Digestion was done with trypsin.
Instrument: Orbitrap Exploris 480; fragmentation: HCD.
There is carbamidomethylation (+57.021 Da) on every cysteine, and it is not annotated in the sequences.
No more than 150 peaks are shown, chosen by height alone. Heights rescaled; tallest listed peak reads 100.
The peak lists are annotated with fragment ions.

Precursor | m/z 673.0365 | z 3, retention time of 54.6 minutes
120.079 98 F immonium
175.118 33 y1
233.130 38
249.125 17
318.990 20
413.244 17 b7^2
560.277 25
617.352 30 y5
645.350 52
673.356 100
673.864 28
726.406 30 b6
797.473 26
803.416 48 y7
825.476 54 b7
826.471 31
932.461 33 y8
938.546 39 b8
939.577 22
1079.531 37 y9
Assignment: VLREDIVIFEGELESLR
Reliability: 0.90
Modifications: none; Elemental formula: C90H149N23O29; Calculated monoisotopic mass: 2016.0892 Da; Error: -0.7 ppm; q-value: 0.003; Observed mass: 2016.088 Da; Order not shown by the fragments: V1-I6, G11-E12, L13-L16